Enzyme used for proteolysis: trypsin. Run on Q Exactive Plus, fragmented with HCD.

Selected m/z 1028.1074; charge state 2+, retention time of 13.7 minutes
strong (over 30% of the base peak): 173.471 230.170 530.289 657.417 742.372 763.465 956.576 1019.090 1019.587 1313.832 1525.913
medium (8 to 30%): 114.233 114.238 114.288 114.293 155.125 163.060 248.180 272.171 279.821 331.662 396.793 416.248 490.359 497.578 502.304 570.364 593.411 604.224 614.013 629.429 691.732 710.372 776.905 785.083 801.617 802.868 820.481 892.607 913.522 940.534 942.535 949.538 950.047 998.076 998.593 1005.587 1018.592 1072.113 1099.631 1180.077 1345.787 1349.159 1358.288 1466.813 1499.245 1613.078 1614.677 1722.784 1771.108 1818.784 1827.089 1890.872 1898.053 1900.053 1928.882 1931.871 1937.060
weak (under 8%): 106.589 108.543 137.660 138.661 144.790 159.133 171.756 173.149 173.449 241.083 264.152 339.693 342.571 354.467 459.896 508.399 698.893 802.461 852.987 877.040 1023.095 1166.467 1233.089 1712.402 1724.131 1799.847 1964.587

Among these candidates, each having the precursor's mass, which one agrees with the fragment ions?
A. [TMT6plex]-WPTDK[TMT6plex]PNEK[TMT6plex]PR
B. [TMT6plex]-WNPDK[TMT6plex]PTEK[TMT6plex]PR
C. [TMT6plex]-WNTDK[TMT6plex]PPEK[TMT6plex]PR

[TMT6plex]-WNPDK[TMT6plex]PTEK[TMT6plex]PR, option B. Matched b and y ions by option: 4 for A, 12 for B and 7 for C.

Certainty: 85%
Matched peaks:
230.170: cleaved tag
272.171: y2
416.248: b1
530.289: b2
629.429: y3
657.417: y7^2+
742.372: b4
763.465: y9^2+
820.481: y10^2+
956.576: y6
1019.090: prec-18^2+
1019.587: prec-17^2+
1099.631: b5
1313.832: y7
1525.913: y9